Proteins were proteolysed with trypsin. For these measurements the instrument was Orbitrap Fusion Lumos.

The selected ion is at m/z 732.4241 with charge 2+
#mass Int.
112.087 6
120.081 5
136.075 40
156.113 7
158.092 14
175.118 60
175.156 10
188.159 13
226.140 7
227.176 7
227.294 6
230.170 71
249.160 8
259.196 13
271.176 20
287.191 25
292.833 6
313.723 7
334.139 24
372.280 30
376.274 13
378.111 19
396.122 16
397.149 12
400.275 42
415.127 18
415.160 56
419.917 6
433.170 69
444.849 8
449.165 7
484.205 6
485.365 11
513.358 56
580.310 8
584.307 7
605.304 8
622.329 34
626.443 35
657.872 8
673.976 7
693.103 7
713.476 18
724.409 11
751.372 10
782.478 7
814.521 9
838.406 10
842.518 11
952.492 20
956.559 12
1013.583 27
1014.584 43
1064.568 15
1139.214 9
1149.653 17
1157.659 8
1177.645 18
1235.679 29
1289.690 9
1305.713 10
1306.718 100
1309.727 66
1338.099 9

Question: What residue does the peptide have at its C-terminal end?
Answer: The residue is arginine (R).

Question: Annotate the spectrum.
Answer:
  112.087 imm R-17
  136.075 imm Y
  158.092 y1-17
  175.118 y1
  230.170 whole tag
  259.196 a1
  271.176 y2-17
  287.191 b1
  372.280 a2
  400.275 b2
  485.365 a3
  513.358 b3
  605.304 y5-17
  622.329 y5
  626.443 b4
  713.476 b5
  751.372 y6
  814.521 a6
  838.406 y7
  842.518 b6
  956.559 b7
  1013.583 b8
  1064.568 y9
  1177.645 y10

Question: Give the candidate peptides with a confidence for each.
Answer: {"(+229.16)-GLLLSENGYLR": 0.99}

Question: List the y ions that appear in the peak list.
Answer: y1, y5, y6, y7, y9 and y10.